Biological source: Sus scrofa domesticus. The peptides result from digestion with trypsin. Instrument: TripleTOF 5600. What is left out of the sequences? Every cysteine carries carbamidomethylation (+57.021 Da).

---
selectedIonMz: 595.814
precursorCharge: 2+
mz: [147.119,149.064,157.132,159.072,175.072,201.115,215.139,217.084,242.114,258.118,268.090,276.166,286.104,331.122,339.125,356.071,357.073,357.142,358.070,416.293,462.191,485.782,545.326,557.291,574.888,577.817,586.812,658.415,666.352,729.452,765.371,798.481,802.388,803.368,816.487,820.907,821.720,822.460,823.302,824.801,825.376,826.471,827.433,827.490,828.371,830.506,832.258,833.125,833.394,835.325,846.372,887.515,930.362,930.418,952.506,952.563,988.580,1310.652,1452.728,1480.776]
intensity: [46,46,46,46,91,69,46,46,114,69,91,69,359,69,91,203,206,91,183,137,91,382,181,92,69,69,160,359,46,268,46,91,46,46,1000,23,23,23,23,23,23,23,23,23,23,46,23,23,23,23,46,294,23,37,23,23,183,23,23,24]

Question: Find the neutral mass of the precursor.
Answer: Evaluating 2 × (m/z − 1.00728) gives 1189.613 Da.

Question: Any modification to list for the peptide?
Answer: None to report.

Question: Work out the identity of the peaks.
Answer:
a2 175.072
b3-H2O 286.104
b4-H2O 357.142
y4 416.293
b5 462.191
y10-H2O++ 485.782
y5 545.326
prec-H2O++ 586.812
y6 658.415
y7 729.452
y8-H2O 798.481
y8 816.487
y9 887.515
y10 988.580

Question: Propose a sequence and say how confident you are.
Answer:
1) DSTASAIEVGLK: 0.99